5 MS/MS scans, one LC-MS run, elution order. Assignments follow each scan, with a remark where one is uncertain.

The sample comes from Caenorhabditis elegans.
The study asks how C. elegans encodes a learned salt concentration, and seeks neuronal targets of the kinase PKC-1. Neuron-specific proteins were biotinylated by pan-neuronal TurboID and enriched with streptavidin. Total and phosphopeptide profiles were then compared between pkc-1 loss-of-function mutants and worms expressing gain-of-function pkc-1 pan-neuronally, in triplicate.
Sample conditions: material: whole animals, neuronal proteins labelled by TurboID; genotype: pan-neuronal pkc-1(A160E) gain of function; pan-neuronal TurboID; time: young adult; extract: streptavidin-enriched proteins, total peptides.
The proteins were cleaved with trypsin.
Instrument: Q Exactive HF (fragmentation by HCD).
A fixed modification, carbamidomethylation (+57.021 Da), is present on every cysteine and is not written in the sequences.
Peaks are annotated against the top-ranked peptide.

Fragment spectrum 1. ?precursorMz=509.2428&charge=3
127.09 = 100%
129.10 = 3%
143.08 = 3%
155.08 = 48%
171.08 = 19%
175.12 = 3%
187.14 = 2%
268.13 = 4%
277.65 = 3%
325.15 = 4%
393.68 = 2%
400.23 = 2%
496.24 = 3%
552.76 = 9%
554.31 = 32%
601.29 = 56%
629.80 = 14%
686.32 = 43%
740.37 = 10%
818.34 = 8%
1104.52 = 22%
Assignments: none made
Possible identities: not identified

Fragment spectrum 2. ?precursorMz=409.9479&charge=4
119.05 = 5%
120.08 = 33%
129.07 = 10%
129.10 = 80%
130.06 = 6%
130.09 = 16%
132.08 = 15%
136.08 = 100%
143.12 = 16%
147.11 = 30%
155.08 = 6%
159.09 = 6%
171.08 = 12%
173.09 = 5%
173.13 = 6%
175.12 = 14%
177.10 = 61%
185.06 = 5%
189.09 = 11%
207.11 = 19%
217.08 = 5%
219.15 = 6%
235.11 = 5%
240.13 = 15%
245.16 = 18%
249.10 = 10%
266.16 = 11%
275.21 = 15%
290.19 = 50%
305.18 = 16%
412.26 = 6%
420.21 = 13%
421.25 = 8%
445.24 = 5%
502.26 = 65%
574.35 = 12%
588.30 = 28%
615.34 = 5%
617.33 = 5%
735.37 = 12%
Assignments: 129.10 y1-H2O, 130.09 y1-NH3, 147.11 y1, 159.09 W immonium, 189.09 a2, 217.08 b2, 275.21 y2, 412.26 y3
Possible identities:
- TDNEHWEAEIHKK - likely

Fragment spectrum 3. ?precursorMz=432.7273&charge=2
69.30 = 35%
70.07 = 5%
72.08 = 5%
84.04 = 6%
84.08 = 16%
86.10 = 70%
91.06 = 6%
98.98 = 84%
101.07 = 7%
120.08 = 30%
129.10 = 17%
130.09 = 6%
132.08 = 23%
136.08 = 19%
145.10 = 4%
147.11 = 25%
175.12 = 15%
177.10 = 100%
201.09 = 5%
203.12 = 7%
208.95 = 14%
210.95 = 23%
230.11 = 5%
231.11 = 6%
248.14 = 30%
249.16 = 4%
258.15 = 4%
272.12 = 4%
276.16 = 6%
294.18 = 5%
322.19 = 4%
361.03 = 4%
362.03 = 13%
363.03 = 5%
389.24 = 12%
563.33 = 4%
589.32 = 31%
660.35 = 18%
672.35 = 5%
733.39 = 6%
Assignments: none made
Possible identities: no confident match

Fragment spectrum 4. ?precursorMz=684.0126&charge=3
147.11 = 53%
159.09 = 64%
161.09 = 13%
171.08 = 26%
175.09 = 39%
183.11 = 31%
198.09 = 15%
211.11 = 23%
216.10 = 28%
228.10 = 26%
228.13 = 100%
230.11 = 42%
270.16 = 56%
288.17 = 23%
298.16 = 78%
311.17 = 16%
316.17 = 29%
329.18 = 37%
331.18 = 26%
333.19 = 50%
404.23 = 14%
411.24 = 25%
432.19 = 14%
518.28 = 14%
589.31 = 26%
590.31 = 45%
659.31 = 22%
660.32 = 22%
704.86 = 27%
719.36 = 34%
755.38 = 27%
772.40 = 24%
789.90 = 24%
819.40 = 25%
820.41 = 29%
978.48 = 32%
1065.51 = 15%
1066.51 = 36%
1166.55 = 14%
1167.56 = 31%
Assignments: none made
Possible identities: unidentified

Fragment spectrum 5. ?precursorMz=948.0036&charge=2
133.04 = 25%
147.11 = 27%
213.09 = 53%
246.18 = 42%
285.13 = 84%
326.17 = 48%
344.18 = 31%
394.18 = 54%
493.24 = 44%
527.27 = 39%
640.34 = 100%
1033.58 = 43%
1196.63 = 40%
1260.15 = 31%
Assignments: 133.04 C(cam) immonium, 147.11 y1, 213.09 b2-H2O, 326.17 b3-H2O, 344.18 b3, 394.18 y3, 493.24 y4, 1033.58 y9, 1196.63 y10
Possible identities:
- ETILNGAYLNLSLVCSK - very likely